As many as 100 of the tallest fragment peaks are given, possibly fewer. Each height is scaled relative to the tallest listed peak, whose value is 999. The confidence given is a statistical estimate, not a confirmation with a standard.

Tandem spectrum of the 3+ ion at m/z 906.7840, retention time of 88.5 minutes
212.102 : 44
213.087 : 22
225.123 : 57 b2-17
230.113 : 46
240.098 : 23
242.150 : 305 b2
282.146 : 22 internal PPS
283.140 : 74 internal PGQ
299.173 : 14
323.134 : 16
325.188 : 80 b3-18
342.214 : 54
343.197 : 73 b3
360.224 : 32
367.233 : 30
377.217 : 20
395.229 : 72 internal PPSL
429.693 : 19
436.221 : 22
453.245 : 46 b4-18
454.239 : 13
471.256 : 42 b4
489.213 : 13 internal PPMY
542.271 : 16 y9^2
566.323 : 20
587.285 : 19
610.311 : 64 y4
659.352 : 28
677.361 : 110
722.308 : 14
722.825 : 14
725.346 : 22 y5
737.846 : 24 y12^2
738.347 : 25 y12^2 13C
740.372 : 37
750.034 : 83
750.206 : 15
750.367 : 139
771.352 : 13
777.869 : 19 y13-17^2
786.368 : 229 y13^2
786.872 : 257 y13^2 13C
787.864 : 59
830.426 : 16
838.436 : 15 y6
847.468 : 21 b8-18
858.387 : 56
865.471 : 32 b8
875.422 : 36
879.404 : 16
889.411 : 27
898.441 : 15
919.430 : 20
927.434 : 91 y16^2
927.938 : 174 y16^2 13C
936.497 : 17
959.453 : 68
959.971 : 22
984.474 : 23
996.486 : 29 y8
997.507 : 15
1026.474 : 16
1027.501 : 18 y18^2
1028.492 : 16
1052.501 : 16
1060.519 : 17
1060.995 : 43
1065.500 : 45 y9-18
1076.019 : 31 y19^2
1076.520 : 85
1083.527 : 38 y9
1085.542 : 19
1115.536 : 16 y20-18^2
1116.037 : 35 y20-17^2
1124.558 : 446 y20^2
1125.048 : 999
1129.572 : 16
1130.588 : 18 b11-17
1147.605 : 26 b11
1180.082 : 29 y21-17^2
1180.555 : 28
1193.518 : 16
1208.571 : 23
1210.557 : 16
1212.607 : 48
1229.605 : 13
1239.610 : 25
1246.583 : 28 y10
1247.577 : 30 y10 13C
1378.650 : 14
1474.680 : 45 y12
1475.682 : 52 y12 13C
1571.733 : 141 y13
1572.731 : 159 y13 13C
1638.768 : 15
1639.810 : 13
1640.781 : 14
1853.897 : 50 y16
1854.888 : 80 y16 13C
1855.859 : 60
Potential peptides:
1) LQTQPPSLPGQPPMYSGTIDC(+57.02)FRK	near certain
Mods: carbamidomethylation on C21; Elemental formula: C120H188N32O36S2; Calculated mass: 2717.3305 Da; Explained intensity: 53%; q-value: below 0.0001; Neutral mass: 2717.330 Da

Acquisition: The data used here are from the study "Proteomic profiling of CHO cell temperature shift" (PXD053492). Sample from Cricetulus griseus. Sample conditions: strain: CHO-K1 (monoclonal antibody producing); material: cells; medium: SFM-II; treatment: 37 °C (no shift). Enzymatic digestion was performed using trypsin. Instrument: Orbitrap Eclipse (fragmentation by HCD).